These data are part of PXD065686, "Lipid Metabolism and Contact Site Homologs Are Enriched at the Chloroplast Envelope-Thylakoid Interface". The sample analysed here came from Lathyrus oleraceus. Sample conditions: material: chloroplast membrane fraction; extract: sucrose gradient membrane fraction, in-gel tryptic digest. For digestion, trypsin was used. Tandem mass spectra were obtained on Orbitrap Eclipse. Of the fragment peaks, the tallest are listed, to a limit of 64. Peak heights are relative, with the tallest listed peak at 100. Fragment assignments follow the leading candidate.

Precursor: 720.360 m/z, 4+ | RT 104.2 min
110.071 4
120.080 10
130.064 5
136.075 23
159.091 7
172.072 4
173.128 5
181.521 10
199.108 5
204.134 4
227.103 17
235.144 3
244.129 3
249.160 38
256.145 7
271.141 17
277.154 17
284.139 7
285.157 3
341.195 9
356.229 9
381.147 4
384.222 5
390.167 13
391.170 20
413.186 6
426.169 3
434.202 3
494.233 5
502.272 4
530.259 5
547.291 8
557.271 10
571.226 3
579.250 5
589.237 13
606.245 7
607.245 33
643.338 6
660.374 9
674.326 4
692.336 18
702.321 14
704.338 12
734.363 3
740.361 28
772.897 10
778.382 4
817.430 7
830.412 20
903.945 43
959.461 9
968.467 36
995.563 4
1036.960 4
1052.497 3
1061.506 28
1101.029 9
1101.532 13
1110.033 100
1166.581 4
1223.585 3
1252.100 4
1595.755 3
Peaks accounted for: 110.07 (imm. H), 120.08 (imm. F), 136.08 (imm. Y), 159.09 (imm. W), 172.07 (int. GN), 204.13 (y2), 249.16 (a2), 256.15 (int. PW-CO), 271.14 (int. VGN), 277.15 (b2), 284.14 (int. PW), 285.16 (int. GNL), 341.20 (y3), 413.19 (int. PWE), 434.20 (int. YVGN), 530.26 (b5-NH3), 547.29 (b5), 557.27 (y5), 660.37 (b6), 704.34 (y6), 740.36 (y18+++), 772.90 (y13++), 817.43 (y7), 830.41 (y14++), 903.95 (y15++), 959.46 (y16-H2O++), 968.47 (y16++), 1052.50 (y17-H2O++), 1061.51 (y17++), 1101.03 (y18-H2O++), 1101.53 (y18-NH3++), 1110.03 (y18++), 1166.58 (y19++), 1223.59 (y20++), 1252.10 (y21++)
Plausible peptides: {"IYVGNLPWEFDNSRLEQLFSEHGK": "99%"}
Chemical formula: C132H192N34O39 | Intensity explained: 69%